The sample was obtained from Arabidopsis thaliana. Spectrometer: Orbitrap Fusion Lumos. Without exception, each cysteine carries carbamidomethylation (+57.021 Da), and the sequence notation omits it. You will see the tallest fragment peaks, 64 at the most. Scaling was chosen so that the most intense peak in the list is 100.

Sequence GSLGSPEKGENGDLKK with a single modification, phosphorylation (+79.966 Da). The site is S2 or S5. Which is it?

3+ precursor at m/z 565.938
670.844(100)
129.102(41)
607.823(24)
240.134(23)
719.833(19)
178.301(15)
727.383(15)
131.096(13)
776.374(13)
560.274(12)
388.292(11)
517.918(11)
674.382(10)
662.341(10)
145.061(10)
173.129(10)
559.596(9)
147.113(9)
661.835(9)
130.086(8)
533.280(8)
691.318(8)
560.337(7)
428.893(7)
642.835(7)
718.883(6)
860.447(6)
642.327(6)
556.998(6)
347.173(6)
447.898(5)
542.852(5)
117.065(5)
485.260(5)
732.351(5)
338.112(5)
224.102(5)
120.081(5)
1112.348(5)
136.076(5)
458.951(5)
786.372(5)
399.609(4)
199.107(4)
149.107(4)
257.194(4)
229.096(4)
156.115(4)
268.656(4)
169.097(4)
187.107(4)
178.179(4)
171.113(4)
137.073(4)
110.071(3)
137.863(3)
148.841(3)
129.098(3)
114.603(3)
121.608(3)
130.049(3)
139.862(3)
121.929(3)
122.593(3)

The fragment evidence, b2 at 145.061, y13^2+ at 719.833 and y14^2+ at 776.374, agrees with S5 but not with S2. The modification is located at S5, i.e. GSLGS(ph)PEKGENGDLKK.

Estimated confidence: 0.99
Peaks accounted for: 147.113: y1, 388.292: y3, 560.337: y5, 674.382: y6, 860.447: y8, 607.823: y11^2+, 691.318: y12^2+, 719.833: y13^2+, 776.374: y14^2+, 517.918: y14^3+, 145.061: b2, 129.102: y1-H2O, 130.086: y1-NH3, 257.194: y2-H2O, 642.327: y12-H3PO4^2+, 670.844: y13-H3PO4^2+, 727.383: y14-H3PO4^2+, 240.134: b3-H2O, 117.065: a2, 533.280: parent-H3PO4^3+, 171.113: int(LG), 338.112: int(LGS(ph)), 642.835: y12-H3PO4^2+ M+1